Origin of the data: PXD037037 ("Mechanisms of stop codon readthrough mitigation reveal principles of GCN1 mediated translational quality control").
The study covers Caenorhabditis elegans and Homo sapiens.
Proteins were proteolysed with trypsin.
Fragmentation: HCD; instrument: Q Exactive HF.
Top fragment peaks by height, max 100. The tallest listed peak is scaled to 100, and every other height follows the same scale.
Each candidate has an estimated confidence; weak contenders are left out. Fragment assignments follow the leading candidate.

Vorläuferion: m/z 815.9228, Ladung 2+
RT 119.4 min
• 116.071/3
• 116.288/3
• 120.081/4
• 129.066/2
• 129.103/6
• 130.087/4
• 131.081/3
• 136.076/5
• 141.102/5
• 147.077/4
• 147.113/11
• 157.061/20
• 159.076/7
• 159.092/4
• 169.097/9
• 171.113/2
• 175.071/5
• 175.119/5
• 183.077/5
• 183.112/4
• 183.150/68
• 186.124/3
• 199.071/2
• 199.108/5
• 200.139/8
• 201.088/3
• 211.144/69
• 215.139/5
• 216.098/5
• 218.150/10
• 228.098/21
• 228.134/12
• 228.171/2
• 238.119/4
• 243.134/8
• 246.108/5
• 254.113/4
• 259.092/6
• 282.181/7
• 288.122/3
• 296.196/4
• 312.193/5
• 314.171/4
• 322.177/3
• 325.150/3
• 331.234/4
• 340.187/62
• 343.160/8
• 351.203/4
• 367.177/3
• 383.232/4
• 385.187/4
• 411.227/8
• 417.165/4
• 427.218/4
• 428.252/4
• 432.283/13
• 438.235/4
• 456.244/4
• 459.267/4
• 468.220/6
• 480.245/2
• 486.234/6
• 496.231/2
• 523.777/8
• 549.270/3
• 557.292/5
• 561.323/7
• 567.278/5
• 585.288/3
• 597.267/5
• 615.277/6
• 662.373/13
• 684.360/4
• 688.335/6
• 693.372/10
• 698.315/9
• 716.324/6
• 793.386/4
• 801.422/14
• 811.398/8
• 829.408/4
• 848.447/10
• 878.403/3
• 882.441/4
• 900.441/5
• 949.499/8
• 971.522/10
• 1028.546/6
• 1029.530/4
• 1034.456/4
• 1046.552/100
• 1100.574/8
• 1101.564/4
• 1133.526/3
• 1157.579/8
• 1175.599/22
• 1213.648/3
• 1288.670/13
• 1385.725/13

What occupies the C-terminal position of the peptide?
K = lysine.

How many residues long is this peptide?
It has 15 residues.

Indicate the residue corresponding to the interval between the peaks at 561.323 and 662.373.
The two peaks differ by 101.050; this matches threonine (T), residue mass 101.048.

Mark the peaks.
129.103  y1-H2O
130.087  y1-NH3
131.081  internal-SA-CO
141.102  internal-AP-CO
147.077  a2
147.113  y1
157.061  b2-H2O
159.076  internal-SA
159.092  immonium W
169.097  internal-AP
171.113  internal-PT-CO
175.071  b2
183.150  internal-PL-CO
199.108  internal-PT
200.139  y2-H2O
211.144  internal-PL
215.139  internal-TL
218.150  y2
228.098  b3-H2O
243.134  internal-LE
246.108  b3
282.181  internal-APL
322.177  internal-PLE-H2O
325.150  b4-H2O
331.234  y3
340.187  internal-PLE
343.160  b4
367.177  internal-PTW-H2O
385.187  internal-PTW
411.227  internal-APLE
428.252  a5
432.283  y4
438.235  b5-H2O
456.244  b5
486.234  internal-PTWT
523.777  y9++
557.292  a6
561.323  y5
567.278  b6-H2O
585.288  b6
615.277  internal-PTWTE
662.373  y6
684.360  y12-H2O++
693.372  y12++
716.324  internal-PTWTET
848.447  y7
949.499  y8
1028.546  y9-H2O
1029.530  y9-NH3
1046.552  y9
1157.579  y10-H2O
1175.599  y10
1288.670  y11
1385.725  y12

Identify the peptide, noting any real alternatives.
* SSAPLEPTWTETLAK (confidence 99%)

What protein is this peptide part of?
Rab5-interacting protein (CELE_F44E7.9, O16254, Caenorhabditis elegans), residues 5 to 19.

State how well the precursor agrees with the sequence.
The m/z calculates to 815.9198, so the error is +3.7 ppm.